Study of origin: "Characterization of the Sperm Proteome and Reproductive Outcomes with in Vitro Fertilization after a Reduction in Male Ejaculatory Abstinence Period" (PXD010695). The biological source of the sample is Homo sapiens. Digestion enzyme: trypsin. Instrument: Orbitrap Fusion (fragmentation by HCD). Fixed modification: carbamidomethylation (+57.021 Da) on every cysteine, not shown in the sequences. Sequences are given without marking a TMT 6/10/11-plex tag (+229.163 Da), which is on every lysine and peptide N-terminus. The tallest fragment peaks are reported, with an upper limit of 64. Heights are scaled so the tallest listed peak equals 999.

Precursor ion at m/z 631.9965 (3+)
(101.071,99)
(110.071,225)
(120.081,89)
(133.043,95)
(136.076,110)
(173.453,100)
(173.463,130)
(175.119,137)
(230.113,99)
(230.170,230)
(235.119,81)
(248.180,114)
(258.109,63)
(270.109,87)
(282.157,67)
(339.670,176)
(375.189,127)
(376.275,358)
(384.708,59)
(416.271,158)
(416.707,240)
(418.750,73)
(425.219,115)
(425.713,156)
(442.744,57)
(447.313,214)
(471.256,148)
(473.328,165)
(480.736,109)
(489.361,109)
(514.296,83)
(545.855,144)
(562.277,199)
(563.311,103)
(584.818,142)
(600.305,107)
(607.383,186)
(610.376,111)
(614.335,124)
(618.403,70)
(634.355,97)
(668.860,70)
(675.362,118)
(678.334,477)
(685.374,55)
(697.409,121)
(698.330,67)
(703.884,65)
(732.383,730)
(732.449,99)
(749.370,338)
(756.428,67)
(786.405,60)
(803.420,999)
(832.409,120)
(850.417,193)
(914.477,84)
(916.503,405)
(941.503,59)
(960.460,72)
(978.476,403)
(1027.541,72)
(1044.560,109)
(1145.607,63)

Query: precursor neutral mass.
It is 1892.968 Da, since (m/z − 1.00728) × 3 gives that value.

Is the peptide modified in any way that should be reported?
Yes, modified as follows: oxidation on M3.

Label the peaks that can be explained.
y1 +R 175.12
y4 +NCL 562.28
y5 +L 675.36
y6 +G 732.38
y7 +A 803.42
y8 +I 916.50
y9 +Q 1044.56
y10 +T 1145.61
b2 +SV 416.27
b3 +M(+15.99) 563.31
b4 +D 678.33
b5 +A 749.37
b6 +T 850.42
b7 +Q 978.48
y9-NH3 1027.54
b4-CH4SO 614.34
b5-CH4SO 685.37
b6-H2O 832.41
b7-CH4SO 914.48
b7-H2O 960.46
int TQ 230.11
Imm-Q 101.07
Imm-C(cam) 133.04
intact tag 230.17

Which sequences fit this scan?
SVM(+15.99)DATQIAGLNCLR
Posterior probability: 99%

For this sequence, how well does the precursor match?
The calculated m/z comes out at 631.9956, for an error of +1.4 ppm.

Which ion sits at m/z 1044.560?
The signal at m/z 1044.560 corresponds to y9, namely the last 9 residues (QIAGLNCLR), charge 1+.

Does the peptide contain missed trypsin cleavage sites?
Zero missed sites.

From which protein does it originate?
Heat shock 70 kDa protein 4 (HSPA4, P34932), residues 155 to 169.